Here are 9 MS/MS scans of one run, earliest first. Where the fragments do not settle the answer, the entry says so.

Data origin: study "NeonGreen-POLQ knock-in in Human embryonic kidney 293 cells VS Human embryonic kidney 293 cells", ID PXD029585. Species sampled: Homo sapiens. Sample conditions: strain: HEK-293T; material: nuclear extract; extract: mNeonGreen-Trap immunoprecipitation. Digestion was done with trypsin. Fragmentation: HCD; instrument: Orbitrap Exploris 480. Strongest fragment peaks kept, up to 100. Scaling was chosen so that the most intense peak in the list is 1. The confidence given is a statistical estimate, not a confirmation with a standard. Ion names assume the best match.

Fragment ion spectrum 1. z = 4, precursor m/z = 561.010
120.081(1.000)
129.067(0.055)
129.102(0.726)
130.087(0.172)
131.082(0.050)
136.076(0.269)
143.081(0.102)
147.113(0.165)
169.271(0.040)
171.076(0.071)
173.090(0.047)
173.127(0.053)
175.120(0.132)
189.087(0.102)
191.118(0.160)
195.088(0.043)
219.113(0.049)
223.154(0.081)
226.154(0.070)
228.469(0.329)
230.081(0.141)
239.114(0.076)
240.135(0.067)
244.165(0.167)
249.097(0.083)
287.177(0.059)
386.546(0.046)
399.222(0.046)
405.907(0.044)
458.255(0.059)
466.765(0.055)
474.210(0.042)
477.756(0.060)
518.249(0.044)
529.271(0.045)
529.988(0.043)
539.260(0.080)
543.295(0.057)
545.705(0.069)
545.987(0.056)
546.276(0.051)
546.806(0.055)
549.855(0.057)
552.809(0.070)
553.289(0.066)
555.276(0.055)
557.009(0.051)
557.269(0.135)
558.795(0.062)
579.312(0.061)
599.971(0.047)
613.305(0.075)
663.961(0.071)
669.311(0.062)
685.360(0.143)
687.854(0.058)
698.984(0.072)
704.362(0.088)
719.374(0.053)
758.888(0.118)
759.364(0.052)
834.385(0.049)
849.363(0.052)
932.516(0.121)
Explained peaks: no assignments
Peptide call: no reliable match

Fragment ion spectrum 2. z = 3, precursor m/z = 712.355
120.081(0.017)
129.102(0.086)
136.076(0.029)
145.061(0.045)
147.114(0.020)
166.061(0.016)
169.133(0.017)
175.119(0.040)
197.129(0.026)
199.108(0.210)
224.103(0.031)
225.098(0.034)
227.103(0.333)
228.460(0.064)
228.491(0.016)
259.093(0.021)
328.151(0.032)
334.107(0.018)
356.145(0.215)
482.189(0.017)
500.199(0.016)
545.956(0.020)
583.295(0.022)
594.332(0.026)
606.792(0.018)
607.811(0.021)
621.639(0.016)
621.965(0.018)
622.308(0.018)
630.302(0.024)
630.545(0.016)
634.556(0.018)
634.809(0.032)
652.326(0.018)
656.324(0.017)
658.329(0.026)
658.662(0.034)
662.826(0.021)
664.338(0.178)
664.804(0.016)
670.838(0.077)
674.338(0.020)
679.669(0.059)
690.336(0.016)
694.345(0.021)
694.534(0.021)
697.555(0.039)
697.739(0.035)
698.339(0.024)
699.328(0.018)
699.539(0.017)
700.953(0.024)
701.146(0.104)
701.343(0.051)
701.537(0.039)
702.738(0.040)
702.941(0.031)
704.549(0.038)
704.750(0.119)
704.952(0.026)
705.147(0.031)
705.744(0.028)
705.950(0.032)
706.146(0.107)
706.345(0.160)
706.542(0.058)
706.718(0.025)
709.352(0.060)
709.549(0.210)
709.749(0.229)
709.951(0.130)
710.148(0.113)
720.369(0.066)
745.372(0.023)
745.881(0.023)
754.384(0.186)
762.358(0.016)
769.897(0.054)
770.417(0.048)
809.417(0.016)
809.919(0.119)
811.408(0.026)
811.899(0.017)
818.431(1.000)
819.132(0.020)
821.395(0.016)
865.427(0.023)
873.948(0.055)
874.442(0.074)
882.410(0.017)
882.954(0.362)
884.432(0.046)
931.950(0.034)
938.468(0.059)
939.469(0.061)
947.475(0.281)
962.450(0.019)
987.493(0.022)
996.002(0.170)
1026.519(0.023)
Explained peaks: no assignments
Peptide call: none found

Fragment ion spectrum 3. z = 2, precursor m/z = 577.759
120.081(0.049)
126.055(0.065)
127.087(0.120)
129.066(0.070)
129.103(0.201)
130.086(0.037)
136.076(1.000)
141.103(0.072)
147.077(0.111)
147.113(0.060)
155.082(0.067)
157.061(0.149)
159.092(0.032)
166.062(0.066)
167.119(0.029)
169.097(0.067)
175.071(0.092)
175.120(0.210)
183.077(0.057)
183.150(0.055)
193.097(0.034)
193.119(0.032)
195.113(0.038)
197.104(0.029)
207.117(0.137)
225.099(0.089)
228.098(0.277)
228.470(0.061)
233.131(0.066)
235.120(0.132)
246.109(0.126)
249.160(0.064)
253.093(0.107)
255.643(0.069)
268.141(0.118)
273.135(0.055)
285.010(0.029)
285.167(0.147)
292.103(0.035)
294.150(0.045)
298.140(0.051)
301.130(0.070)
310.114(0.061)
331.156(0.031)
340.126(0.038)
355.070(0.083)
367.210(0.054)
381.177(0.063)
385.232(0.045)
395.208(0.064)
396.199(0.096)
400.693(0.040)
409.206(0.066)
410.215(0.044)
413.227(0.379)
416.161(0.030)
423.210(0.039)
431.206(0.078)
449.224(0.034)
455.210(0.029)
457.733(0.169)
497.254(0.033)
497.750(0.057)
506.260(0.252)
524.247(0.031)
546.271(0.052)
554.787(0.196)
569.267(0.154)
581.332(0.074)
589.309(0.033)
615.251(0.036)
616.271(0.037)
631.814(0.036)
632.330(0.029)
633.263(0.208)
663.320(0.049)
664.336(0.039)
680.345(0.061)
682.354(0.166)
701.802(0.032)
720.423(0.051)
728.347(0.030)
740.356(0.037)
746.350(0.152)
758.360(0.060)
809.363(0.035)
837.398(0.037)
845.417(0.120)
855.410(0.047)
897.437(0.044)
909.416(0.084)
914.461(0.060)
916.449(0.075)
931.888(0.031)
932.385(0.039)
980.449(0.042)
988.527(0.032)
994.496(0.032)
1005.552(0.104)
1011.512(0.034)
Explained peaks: no assignments
Peptide call: not identified

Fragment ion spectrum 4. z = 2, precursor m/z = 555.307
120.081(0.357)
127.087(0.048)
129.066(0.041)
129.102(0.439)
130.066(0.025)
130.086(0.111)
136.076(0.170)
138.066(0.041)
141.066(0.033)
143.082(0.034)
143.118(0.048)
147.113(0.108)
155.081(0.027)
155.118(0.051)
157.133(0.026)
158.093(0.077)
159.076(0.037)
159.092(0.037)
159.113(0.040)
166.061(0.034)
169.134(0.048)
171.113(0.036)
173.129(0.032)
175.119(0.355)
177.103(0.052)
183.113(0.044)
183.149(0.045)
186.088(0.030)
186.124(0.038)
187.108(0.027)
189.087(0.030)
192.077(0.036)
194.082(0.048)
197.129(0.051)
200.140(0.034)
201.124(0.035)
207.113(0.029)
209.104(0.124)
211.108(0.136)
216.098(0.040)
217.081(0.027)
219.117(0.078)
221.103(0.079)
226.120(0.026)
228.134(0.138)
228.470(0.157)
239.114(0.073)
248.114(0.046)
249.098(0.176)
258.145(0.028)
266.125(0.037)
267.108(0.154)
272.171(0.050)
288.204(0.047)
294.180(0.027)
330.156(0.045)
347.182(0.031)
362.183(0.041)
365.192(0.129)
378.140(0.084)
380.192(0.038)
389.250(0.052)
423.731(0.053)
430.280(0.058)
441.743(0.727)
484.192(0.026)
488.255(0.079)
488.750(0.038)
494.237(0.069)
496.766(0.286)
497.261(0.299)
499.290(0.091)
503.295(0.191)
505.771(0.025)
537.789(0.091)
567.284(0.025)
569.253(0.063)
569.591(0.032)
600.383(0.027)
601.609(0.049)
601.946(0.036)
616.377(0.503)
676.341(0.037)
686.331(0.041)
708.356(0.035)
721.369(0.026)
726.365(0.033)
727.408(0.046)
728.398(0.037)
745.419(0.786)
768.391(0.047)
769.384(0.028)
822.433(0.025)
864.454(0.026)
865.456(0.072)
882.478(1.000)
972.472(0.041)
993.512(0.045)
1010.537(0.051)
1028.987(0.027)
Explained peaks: no assignments
Peptide call: unidentified

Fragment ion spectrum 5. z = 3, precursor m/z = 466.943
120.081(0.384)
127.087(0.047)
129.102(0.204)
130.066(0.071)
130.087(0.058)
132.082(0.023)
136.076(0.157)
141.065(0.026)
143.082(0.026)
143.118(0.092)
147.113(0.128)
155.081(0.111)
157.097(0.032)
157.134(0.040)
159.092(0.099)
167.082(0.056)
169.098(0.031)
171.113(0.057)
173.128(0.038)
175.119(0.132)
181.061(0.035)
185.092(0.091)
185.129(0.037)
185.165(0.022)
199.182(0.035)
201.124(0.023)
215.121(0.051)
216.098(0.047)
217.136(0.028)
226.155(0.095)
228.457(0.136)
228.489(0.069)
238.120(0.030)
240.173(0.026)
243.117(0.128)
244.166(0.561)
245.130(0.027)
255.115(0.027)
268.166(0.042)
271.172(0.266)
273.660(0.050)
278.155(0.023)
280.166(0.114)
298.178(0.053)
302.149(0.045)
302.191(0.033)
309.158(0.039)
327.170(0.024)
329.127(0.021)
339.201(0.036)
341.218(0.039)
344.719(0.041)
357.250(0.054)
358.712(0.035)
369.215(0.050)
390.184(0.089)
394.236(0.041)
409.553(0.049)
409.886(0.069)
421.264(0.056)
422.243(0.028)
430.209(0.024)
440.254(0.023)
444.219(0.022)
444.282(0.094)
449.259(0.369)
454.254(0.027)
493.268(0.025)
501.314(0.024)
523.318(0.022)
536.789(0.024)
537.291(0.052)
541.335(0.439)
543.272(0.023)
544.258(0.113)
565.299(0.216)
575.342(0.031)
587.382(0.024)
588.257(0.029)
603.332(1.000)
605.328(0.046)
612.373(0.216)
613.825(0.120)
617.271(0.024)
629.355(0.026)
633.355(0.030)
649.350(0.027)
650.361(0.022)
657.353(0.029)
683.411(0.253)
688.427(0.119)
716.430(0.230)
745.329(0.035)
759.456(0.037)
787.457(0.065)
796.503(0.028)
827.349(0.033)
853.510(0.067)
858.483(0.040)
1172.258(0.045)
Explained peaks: no assignments
Peptide call: not identified

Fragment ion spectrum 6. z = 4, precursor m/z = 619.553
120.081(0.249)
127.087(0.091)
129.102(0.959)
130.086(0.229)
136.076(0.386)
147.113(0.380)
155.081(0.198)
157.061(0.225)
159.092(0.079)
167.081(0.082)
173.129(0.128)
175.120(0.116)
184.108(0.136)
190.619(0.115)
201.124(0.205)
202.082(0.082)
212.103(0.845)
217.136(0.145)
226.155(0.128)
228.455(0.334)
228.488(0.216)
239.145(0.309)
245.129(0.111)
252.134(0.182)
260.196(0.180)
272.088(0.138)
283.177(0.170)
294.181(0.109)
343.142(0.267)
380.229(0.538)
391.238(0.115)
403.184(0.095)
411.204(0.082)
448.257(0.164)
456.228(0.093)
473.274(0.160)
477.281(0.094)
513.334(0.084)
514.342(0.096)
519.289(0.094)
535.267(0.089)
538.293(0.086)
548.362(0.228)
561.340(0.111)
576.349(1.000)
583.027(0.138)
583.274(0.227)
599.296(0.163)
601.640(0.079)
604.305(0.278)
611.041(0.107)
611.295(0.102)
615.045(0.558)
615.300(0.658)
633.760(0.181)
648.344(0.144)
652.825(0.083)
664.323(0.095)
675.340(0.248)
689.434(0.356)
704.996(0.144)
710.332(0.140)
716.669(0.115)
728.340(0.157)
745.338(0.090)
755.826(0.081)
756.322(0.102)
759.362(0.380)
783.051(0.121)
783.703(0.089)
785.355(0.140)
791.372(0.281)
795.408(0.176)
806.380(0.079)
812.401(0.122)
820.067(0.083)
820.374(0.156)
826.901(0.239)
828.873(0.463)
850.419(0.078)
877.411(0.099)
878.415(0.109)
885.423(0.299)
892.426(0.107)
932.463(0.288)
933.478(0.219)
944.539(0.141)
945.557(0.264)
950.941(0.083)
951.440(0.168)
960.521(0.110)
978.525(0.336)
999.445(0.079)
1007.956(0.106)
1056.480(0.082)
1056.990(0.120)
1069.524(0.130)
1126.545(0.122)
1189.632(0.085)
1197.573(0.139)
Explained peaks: no assignments
Peptide call: unassigned
A peptide near this m/z would explain some peaks: KPGPPVLSSDPNMLSNEEAGHHFEQMLK/5 at m/z 618.70, with 147.113 -> y1; 226.155 -> b2; 260.196 -> y2; 283.177 -> b3; 380.229 -> b4; 391.238 -> y3; 477.281 -> b5; 576.349 -> b6; 689.434 -> b7; 795.408 -> y6; 932.463 -> y7; 978.525 -> b10; 1069.524 -> y8; 1126.545 -> y9

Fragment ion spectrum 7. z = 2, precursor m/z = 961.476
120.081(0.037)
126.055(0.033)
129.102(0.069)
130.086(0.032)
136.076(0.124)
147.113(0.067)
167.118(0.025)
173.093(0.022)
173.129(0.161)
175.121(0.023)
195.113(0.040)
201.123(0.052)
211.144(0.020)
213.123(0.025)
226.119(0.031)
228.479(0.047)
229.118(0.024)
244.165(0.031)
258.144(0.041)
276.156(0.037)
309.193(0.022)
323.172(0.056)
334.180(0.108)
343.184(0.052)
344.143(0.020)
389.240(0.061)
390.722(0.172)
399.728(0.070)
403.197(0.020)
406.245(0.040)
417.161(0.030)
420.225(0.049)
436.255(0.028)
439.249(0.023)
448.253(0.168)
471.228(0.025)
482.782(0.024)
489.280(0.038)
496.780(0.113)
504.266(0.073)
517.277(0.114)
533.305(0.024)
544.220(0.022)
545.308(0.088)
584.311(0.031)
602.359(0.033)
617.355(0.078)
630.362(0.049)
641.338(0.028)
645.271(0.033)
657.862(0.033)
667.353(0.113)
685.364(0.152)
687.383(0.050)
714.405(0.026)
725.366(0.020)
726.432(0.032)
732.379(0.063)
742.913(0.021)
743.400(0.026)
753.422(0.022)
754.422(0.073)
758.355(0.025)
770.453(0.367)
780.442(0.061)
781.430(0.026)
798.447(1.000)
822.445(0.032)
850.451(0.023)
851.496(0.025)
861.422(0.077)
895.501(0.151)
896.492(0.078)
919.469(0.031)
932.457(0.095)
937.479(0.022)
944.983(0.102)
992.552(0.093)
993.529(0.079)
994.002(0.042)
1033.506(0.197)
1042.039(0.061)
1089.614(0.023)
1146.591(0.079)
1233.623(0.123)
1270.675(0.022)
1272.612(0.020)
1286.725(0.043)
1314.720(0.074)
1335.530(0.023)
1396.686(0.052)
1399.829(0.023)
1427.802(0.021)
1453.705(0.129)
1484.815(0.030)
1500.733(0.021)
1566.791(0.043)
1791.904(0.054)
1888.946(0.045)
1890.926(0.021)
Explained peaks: no assignments
Peptide call: no confident match

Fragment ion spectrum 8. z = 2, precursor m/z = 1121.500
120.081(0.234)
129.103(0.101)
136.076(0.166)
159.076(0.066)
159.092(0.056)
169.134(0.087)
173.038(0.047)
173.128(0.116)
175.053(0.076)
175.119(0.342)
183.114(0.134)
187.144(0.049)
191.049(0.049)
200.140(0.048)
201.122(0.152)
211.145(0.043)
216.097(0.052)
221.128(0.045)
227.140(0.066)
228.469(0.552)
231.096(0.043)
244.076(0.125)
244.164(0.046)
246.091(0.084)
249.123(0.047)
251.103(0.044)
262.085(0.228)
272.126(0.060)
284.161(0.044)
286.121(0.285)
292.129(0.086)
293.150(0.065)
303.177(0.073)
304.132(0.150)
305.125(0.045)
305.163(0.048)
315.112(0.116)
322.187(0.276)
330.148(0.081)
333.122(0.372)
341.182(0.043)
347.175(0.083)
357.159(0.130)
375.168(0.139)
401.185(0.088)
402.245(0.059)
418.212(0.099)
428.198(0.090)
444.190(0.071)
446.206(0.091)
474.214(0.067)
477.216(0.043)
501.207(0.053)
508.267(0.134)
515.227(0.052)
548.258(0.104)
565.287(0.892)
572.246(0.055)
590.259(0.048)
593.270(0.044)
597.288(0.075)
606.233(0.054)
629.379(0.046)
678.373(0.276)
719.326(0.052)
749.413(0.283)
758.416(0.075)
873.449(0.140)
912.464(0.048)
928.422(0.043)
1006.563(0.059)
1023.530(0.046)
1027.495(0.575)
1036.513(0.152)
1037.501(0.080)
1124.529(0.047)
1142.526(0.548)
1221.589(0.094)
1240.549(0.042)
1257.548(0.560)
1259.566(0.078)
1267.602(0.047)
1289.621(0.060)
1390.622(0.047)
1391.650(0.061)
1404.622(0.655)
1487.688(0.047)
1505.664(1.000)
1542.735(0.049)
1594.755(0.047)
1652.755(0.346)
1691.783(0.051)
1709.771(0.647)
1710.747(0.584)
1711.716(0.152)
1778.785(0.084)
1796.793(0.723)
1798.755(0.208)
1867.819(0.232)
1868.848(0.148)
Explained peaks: no assignments
Peptide call: no confident match

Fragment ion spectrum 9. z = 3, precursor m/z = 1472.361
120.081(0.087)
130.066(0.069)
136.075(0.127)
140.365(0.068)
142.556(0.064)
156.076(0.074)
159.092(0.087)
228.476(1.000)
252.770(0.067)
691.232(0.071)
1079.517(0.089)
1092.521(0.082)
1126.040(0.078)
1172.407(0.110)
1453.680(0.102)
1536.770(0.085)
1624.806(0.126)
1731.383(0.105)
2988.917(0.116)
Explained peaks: no assignments
Peptide call: unidentified